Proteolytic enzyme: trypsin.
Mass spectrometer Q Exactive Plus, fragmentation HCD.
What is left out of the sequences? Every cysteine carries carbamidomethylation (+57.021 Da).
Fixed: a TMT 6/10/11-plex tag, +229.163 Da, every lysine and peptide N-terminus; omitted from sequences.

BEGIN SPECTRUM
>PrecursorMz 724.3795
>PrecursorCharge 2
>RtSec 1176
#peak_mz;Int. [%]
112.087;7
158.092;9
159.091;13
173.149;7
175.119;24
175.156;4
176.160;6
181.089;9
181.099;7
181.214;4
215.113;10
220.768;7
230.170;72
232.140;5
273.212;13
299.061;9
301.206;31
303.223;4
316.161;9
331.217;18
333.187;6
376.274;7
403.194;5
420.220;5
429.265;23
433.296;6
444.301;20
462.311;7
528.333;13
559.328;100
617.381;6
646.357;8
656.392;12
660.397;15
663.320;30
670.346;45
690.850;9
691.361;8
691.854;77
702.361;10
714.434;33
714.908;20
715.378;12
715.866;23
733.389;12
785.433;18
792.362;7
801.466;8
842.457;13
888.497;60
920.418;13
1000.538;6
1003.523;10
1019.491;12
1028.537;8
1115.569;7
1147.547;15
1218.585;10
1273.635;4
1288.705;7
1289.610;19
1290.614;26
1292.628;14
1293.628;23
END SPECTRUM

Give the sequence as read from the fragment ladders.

Precursor record: m/z 724.3795 | charge 2+ | neutral mass 1446.744 Da.

y ions: C-terminus first, starting mass water plus a proton (19.018):
y1 175.119: +156.101 = R
y2 232.140: +57.021 = G
y3 333.187: +101.047 = T
y4 420.220: +87.033 = S
y6 663.320: +243.100 = a gap (could be D + Q, or E + N, or G + W, in either order)
y7 792.362: +129.042 = E
y8 920.418: +128.056 = Q
y9 1019.491: +99.073 = V
y10 1147.547: +128.056 = Q
Whole peptide (MH+) minus the last y ion: 300.20 = A with the terminal +229.16

b ladder as read from the N-terminus, with a proton (1.007) as the base:
b1 301.206: +300.199 = A with the terminal +229.16
b2 429.265: +128.059 = Q
b3 528.333: +99.068 = V
b4 656.392: +128.059 = Q
b5 785.433: +129.041 = E
b6 842.457: +57.024 = G
b7 1028.537: +186.080 = W
b8 1115.569: +87.032 = S
b10 1273.635: +158.066 = a gap (could be A + S, or G + T, in either order)
MH+ less water exceeds the last b ion by 156.11, corresponding to R

matched_peptide = AQVQEGWSTGR; calculated_mass = 1446.742 Da.

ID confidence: 99%
Interpreted peaks: 175.12 = y1; 232.14 = y2; 333.19 = y3; 420.22 = y4; 663.32 = y6; 792.36 = y7; 920.42 = y8; 1019.49 = y9; 1147.55 = y10; 301.21 = b1; 429.27 = b2; 528.33 = b3; 656.39 = b4; 785.43 = b5; 842.46 = b6; 1028.54 = b7; 1115.57 = b8; 1273.64 = b10; 158.09 = y1-NH3; 215.11 = y2-NH3; 316.16 = y3-NH3; 403.19 = y4-NH3; 273.21 = a1; 1000.54 = a7; 715.38 = precursor-H2O^2+; 715.87 = precursor-NH3^2+; 112.09 = Imm-R-NH3; 159.09 = Imm-W; 230.17 = cleaved tag